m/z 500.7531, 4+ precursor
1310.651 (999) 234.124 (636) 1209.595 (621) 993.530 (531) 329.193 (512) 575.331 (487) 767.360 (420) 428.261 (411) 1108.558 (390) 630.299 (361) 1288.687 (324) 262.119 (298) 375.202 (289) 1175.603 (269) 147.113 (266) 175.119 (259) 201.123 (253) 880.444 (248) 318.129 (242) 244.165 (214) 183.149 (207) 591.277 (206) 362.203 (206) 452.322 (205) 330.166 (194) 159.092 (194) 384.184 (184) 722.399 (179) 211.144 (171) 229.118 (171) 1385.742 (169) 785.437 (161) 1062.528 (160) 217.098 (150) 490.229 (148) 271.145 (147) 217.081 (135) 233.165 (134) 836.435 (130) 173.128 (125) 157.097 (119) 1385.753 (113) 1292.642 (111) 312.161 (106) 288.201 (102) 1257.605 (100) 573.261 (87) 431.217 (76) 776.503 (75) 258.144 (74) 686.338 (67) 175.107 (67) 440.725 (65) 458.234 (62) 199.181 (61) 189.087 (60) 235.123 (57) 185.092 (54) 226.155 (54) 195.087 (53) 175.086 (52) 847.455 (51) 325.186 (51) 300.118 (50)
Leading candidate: NFLDTVTTDILHMHSQK
Estimated probability: 99%
Precursor mass error: -0.0 ppm
Bonds covered: 13 of 16
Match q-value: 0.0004
From protein: ATP-binding cassette sub-family F member 3 (NEMVEDRAFT_v1g190285, A7SJ11)
Protein positions: 321-337
Species: Nematostella vectensis
Observed mass: 1998.983 Da
Peak annotations:
1310.651 (999)(y11) 234.124 (636)(a2) 1209.595 (621)(y10) 993.530 (531)(y8) 329.193 (512)(?) 575.331 (487)(?) 767.360 (420)(y6) 428.261 (411)(?) 1108.558 (390)(y9) 630.299 (361)(y5) 1288.687 (324)(?) 262.119 (298)(b2) 375.202 (289)(b3) 1175.603 (269)(?) 147.113 (266)(y1) 175.119 (259)(?) 201.123 (253)(int(TV)) 880.444 (248)(y7) 318.129 (242)(int(TTD)) 244.165 (214)(?) 183.149 (207)(?) 591.277 (206)(b5) 362.203 (206)(y3) 452.322 (205)(?) 330.166 (194)(int(LDT)) 159.092 (194)(?) 384.184 (184)(y6(2+)) 722.399 (179)(?) 211.144 (171)(?) 229.118 (171)(int(LD)) 1385.742 (169)(?) 785.437 (161)(?) 1062.528 (160)(?) 217.098 (150)(?) 490.229 (148)(b4) 271.145 (147)(?) 217.081 (135)(int(DT)) 233.165 (134)(?) 836.435 (130)(?) 173.128 (125)(int(TV-CO)) 157.097 (119)(?) 1385.753 (113)(?) 1292.642 (111)(y11-H2O) 312.161 (106)(?) 288.201 (102)(?) 1257.605 (100)(?) 573.261 (87)(b5-H2O) 431.217 (76)(?) 776.503 (75)(?) 258.144 (74)(y2-NH3) 686.338 (67)(?) 175.107 (67)(?) 440.725 (65)(y7(2+)) 458.234 (62)(?) 199.181 (61)(?) 189.087 (60)(int(DT-CO)) 235.123 (57)(?) 185.092 (54)(?) 226.155 (54)(?) 195.087 (53)(?) 175.086 (52)(?) 847.455 (51)(?) 325.186 (51)(?) 300.118 (50)(int(TTD-H2O))

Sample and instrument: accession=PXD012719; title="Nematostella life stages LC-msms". The sample was prepared from Nematostella vectensis. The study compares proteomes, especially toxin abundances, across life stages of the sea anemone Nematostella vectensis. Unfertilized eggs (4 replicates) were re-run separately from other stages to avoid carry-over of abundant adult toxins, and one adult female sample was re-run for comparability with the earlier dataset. Peptides were generated by digestion with trypsin. MS instrument: Q Exactive. Note that fragments of known charge are reported as if singly charged.